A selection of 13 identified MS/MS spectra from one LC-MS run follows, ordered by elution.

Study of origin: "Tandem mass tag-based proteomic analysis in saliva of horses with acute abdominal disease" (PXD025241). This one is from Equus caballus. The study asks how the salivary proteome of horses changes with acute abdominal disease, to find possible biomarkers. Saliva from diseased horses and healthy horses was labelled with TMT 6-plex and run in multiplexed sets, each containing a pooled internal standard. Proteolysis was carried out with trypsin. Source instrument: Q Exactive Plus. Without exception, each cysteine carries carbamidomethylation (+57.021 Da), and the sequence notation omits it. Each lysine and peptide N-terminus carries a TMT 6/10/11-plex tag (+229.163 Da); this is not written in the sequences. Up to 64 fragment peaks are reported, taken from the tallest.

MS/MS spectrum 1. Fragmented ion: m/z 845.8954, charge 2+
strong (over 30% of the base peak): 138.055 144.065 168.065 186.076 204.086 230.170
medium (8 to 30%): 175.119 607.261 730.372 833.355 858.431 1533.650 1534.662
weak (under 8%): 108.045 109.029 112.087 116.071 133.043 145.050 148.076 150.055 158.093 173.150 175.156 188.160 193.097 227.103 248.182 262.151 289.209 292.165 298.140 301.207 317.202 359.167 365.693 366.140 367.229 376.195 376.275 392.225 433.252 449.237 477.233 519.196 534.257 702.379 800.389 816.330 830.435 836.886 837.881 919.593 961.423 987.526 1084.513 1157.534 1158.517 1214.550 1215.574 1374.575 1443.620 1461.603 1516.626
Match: SCGPVQPEACNSR
How sure: 99%
Other possibilities: none
Mods: only the fixed ones
Theoretical neutral mass: 1689.7766 Da
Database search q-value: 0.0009
Taxon: Equus caballus
Stretches of unproven order: P4-V5, P7-E8, A9-C10
Annotation:
112.09,immonium R-NH3
133.04,immonium C(cam)
158.09,y1-NH3
175.12,y1
230.17,whole tag
262.15,y2
289.21,a1
298.14,int(PEA)
317.20,b1
359.17,y3-NH3
376.20,y3
449.24,a2
477.23,b2
519.20,y4-NH3
534.26,b3
607.26,y5
702.38,a5
730.37,b5
816.33,y7-NH3
830.44,a6
833.36,y7
836.89,parent-H2O(2+)
858.43,b6
961.42,y8
1084.51,b8
1157.53,y10
1214.55,y11
1374.58,y12

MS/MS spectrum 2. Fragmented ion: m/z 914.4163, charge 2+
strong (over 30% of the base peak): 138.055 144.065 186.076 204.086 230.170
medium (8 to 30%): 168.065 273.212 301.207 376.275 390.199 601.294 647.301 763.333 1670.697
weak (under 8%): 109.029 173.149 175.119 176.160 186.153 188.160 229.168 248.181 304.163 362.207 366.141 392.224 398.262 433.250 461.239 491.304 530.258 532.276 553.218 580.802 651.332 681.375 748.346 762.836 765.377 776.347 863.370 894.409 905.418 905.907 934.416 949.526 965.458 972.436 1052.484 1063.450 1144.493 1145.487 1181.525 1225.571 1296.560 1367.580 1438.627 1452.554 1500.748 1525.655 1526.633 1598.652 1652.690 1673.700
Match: CAADESAENCDK
How sure: 99%
Other possibilities: none
Mods: only the fixed ones
Theoretical neutral mass: 1826.8181 Da
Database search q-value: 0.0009
Taxon: Equus caballus
Stretches of unproven order: none
Annotation:
230.17,whole tag
362.21,a1
376.28,y1
390.20,b1
433.25,a2
461.24,b2
491.30,y2
532.28,b3
647.30,b4
651.33,y3
748.35,y4-NH3
765.38,y4
776.35,b5
863.37,b6
894.41,y5
905.42,parent-H2O(2+)
905.91,parent-NH3(2+)
934.42,b7
965.46,y6
1052.48,y7
1063.45,b8
1181.53,y8
1296.56,y9
1367.58,y10
1438.63,y11
1452.55,b11

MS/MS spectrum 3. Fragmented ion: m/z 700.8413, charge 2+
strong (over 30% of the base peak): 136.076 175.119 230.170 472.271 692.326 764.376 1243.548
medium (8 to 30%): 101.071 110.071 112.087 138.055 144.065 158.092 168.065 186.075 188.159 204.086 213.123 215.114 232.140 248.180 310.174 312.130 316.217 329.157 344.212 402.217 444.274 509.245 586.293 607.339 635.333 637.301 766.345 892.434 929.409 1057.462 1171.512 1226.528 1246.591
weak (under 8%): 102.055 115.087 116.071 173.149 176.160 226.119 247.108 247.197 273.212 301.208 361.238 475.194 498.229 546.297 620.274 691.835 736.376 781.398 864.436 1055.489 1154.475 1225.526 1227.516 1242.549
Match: NQYEQYNGR
How sure: 99%
Other possibilities: none
Mods: only the fixed ones
Theoretical neutral mass: 1399.6683 Da
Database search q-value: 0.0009
Taxon: Equus caballus
Stretches of unproven order: none
Annotation:
101.07,immonium Q
102.06,immonium E
112.09,immonium R-NH3
136.08,immonium Y
158.09,y1-NH3
175.12,y1
215.11,y2-NH3
230.17,whole tag
232.14,y2
316.22,a1
329.16,y3-NH3
344.21,b1
444.27,a2
472.27,b2
509.25,y4
607.34,a3
620.27,y5-NH3
635.33,b3
637.30,y5
691.84,parent-H2O(2+)
692.33,parent-NH3(2+)
736.38,a4
764.38,b4
766.35,y6
864.44,a5
892.43,b5
929.41,y7
1055.49,b6
1057.46,y8

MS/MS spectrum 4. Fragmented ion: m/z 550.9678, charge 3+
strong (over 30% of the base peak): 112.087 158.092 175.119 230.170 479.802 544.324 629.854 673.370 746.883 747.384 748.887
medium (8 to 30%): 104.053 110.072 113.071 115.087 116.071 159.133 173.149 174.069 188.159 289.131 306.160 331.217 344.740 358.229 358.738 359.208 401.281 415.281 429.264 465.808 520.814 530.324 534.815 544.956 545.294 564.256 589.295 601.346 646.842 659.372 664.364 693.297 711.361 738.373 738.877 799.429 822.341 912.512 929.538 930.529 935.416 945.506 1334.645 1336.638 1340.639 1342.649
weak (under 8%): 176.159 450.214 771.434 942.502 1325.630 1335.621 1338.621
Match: EKIEENGSMR
How sure: 99%
Other possibilities: none
Mods: only the fixed ones
Theoretical neutral mass: 1649.8813 Da
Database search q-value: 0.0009
Stretches of unproven order: none
Annotation:
104.05,immonium M
112.09,immonium R-NH3
158.09,y1-NH3
175.12,y1
230.17,whole tag
289.13,y2-NH3
306.16,y2
331.22,a1
358.74,b2(2+)
359.21,b1
415.28,b3(2+)
450.21,y4
479.80,b4(2+)
544.32,b5(2+)
545.29,parent-NH3(3+)
564.26,y5
601.35,b6(2+)
629.85,b7(2+)
646.84,y9(2+)
664.36,b8-H2O(2+)
673.37,b8(2+)
693.30,y6
822.34,y7
935.42,y8

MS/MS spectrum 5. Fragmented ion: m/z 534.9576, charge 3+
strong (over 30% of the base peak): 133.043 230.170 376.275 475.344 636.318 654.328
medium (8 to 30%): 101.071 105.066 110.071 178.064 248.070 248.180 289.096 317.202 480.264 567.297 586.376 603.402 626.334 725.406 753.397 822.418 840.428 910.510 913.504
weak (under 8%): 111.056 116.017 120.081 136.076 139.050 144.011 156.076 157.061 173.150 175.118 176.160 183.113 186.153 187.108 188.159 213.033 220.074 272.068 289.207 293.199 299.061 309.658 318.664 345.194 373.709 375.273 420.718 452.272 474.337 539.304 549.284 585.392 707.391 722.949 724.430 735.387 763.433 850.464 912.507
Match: SYSSVSCQVK
How sure: 99%
Other possibilities: none
Mods: only the fixed ones
Theoretical neutral mass: 1601.8489 Da
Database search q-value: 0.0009
Stretches of unproven order: none
Annotation:
101.07,immonium Q
133.04,immonium C(cam)
136.08,immonium Y
187.11,int(SV)
220.07,int(SC-CO)
230.17,whole tag
248.07,int(SC)
289.10,int(CQ)
289.21,a1
317.20,b1
373.71,y4-NH3(2+)
376.28,y1
452.27,a2
475.34,y2
480.26,b2
539.30,a3
549.28,b3-H2O
567.30,b3
585.39,y3-H2O
586.38,y3-NH3
603.40,y3
626.33,a4
636.32,b4-H2O
654.33,b4
725.41,a5
735.39,b5-H2O
753.40,b5
763.43,y4
822.42,b6-H2O
840.43,b6
850.46,y5

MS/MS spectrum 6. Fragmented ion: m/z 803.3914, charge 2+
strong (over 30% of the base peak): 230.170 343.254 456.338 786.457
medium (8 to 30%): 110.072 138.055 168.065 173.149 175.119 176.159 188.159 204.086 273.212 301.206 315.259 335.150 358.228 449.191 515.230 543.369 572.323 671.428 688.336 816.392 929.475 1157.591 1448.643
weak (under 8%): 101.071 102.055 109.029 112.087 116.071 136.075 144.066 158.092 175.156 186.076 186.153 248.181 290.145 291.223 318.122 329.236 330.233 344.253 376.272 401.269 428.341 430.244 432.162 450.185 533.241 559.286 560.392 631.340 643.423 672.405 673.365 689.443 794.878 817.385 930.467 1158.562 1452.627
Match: AEEEQLLDNCR
How sure: 99%
Other possibilities: none
Mods: only the fixed ones
Theoretical neutral mass: 1604.7667 Da
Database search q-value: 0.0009
Taxon: Equus caballus
Stretches of unproven order: L7-D8
Annotation:
101.07,immonium Q
102.06,immonium E
112.09,immonium R-NH3
158.09,y1-NH3
175.12,y1
230.17,whole tag
273.21,a1
301.21,b1
318.12,y2-NH3
335.15,y2
430.24,b2
432.16,y3-NH3
449.19,y3
559.29,b3
688.34,b4
794.88,parent-NH3(2+)
816.39,b5
929.48,b6
1157.59,b8

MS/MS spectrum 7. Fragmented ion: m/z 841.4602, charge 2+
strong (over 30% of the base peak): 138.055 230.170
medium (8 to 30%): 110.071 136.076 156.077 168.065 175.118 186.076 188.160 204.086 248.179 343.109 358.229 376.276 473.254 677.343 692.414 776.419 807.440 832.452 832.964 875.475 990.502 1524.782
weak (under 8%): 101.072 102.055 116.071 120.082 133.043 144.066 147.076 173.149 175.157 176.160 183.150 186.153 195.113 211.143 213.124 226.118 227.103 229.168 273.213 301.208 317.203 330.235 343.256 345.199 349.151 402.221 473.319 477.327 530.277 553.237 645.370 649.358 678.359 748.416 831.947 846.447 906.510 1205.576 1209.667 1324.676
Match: QDGFVVDTNTK
How sure: 99%
Other possibilities: none
Mods: only the fixed ones
Theoretical neutral mass: 1680.9088 Da
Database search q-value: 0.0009
Stretches of unproven order: T8-N9
Annotation:
101.07,immonium Q
120.08,immonium F
230.17,whole tag
330.24,a1
358.23,b1
376.28,y1
473.25,b2
477.33,y2
530.28,b3
677.34,b4
692.41,y4
748.42,a5
776.42,b5
807.44,y5
832.45,parent-H2O(2+)
875.48,b6
906.51,y6
990.50,b7
1209.67,y9
1324.68,y10

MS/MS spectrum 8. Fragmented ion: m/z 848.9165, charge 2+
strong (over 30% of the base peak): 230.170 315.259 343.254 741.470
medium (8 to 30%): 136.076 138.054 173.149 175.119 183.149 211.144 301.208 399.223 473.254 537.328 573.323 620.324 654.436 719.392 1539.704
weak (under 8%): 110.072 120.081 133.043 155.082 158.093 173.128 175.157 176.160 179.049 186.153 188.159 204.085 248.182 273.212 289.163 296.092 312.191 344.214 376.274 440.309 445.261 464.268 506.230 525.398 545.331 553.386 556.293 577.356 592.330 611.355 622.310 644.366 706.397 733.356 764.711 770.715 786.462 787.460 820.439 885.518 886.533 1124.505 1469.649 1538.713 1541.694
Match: AYLEEECPGMLR
How sure: 90%
Other possibilities: none
Mods: only the fixed ones
Theoretical neutral mass: 1695.8163 Da
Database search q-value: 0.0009
Taxon: Equus caballus
Stretches of unproven order: P8-L11
Annotation:
133.04,immonium C(cam)
136.08,immonium Y
158.09,y1-NH3
175.12,y1
230.17,whole tag
273.21,a1
301.21,b1
464.27,b2
556.29,y5-NH3
573.32,y5
577.36,b3
706.40,b4
733.36,y6
1124.51,b7

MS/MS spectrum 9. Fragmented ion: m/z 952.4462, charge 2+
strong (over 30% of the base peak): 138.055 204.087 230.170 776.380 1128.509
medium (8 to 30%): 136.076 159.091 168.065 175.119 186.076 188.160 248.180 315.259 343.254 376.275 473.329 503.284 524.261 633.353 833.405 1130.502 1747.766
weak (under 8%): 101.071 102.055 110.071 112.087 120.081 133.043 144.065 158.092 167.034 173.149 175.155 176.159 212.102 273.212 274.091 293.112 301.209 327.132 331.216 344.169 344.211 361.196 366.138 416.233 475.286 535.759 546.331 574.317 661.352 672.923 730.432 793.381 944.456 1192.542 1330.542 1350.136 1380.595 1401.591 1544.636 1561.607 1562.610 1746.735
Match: LCASDGPGTYEYWR
How sure: 99%
Other possibilities: none
Mods: only the fixed ones
Theoretical neutral mass: 1902.8773 Da
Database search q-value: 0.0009
Taxon: Equus caballus
Stretches of unproven order: P7-E11
Annotation:
102.06,immonium E
112.09,immonium R-NH3
133.04,immonium C(cam)
136.08,immonium Y
158.09,y1-NH3
159.09,immonium W
175.12,y1
212.10,int(GPG)
230.17,whole tag
315.26,a1
327.13,int(DGPG)
343.25,b1
344.17,y2-NH3
361.20,y2
475.29,a2
503.28,b2
524.26,y3
546.33,a3
574.32,b3
661.35,b4
776.38,b5
833.41,b6
1128.51,y9
1401.59,y12

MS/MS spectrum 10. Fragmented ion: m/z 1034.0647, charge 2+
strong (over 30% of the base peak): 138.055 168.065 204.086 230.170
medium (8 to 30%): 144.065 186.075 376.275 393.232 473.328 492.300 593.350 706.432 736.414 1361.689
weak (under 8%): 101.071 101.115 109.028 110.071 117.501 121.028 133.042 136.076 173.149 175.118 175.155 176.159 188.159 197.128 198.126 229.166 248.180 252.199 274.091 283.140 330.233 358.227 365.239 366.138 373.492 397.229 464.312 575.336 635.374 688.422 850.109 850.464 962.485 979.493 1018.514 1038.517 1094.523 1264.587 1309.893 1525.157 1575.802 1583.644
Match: YVTLPVADQDTCVK
How sure: 99%
Other possibilities: none
Mods: only the fixed ones
Theoretical neutral mass: 2066.1124 Da
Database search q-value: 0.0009
Taxon: Equus caballus
Stretches of unproven order: P5-A7, D8-D10, C12-V13
Annotation:
101.07,immonium Q
133.04,immonium C(cam)
136.08,immonium Y
230.17,whole tag
365.24,a1
376.28,y1
393.23,b1
492.30,b2
575.34,b3-H2O
593.35,b3
635.37,y3
688.42,b4-H2O
706.43,b4
736.41,y4
962.49,y6-NH3
1094.52,y7
1361.69,y10

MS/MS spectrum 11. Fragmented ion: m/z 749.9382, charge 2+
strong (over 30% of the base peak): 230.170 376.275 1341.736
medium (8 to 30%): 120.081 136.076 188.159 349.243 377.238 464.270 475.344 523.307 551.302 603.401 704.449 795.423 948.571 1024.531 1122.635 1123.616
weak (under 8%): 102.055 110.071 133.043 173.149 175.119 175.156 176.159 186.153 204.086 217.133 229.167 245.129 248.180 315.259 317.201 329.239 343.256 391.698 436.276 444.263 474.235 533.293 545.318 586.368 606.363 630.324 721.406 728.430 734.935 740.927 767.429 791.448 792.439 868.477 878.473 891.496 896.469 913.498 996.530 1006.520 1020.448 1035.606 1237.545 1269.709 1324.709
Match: FSSPFTQVK
How sure: 99%
Other possibilities: none
Mods: only the fixed ones
Theoretical neutral mass: 1497.8597 Da
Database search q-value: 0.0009
Taxon: Equus caballus
Stretches of unproven order: P4-F5
Annotation:
120.08,immonium F
217.13,int(PF-CO)
230.17,whole tag
245.13,int(PF)
349.24,a1
376.28,y1
377.24,b1
436.28,a2
464.27,b2
474.24,int(PFTQ)
475.34,y2
523.31,a3
533.29,b3-H2O
551.30,b3
603.40,y3
704.45,y4
740.93,parent-H2O(2+)
767.43,a5
795.42,b5
868.48,a6
896.47,b6
948.57,y6
996.53,a7
1006.52,b7-H2O
1024.53,b7
1035.61,y7
1122.64,y8

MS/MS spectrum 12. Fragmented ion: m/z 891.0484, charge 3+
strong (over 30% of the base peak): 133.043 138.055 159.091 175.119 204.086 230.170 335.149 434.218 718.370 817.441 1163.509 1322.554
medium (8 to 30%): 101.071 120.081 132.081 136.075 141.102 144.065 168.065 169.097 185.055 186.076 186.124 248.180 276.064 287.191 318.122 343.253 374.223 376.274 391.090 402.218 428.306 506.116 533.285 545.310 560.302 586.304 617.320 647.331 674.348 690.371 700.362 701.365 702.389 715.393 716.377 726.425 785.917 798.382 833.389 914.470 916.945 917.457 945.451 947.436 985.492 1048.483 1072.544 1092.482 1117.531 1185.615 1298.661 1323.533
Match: GSWGTVCDDDWDTNDANVVCR
How sure: 95%
Other possibilities: none
Mods: only the fixed ones
Theoretical neutral mass: 2670.1278 Da
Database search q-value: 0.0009
Stretches of unproven order: C7-D10, D15-A16
Annotation:
133.04,immonium C(cam)
159.09,immonium W
175.12,y1
230.17,whole tag
276.06,int(CD)
287.19,b1
318.12,y2-NH3
335.15,y2
374.22,b2
391.09,int(CDD)
434.22,y3
506.12,int(CDDD)
533.29,y4
560.30,b3
617.32,b4
647.33,y5
690.37,a5
700.36,b5-H2O
718.37,b5
817.44,b6
833.39,y7
947.44,y8
1048.48,y9
1163.51,y10
1322.55,b10

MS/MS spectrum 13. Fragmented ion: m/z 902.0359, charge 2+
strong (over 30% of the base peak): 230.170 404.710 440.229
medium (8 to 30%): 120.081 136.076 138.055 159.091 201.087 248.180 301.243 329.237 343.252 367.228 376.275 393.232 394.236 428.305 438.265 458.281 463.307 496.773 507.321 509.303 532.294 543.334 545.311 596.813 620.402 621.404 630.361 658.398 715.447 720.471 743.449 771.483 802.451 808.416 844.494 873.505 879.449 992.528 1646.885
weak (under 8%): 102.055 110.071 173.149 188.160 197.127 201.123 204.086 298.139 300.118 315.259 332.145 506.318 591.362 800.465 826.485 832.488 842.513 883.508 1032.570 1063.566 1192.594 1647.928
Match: LDSLLAEQLQSK
How sure: 90%
Other possibilities: none
Mods: only the fixed ones
Theoretical neutral mass: 1802.0555 Da
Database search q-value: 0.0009
Taxon: Equus caballus
Stretches of unproven order: E7-L9
Annotation:
102.06,immonium E
230.17,whole tag
315.26,a1
343.25,b1
376.28,y1
458.28,b2
463.31,y2
545.31,b3
591.36,y3
658.40,b4
771.48,b5
842.51,b6
1032.57,y7